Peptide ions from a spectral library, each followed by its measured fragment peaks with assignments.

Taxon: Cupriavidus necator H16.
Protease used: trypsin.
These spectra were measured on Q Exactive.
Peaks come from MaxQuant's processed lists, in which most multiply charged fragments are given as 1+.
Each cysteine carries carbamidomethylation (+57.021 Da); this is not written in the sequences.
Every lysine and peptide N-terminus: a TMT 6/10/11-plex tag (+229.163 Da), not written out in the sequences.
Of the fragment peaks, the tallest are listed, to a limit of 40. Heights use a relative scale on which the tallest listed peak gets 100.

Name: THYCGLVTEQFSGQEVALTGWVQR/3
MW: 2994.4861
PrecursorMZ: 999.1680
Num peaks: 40
101.072 15 imm(Q)
120.082 15 imm(F)
136.077 14 imm(Y)
175.120 22 y1
230.171 32 cleaved tag
258.109 11 EQ internal
359.157 9 TEQ internal
376.278 20
468.279 22 b2
473.330 11
631.341 16 b3
645.348 20 y5
721.389 18
731.372 19
746.397 28 y6
757.387 20
763.378 10 a4
791.374 19 b4
844.458 52
848.395 77 b5
859.480 23 y7
907.489 10
930.519 44 y8
933.485 66 a6
961.479 100 b6
1029.587 28 y9
1032.554 11 a7
1060.547 61 b7
1079.574 12
1143.586 39 b8-H2O
1158.628 19 y10
1161.590 15 b8
1272.628 15 b9-H2O
1290.636 26 b9
1307.663 13
1343.709 21 y12
1418.696 21 b10
1430.741 23 y13
1541.896 11
1565.763 10 b11
Confidence: confident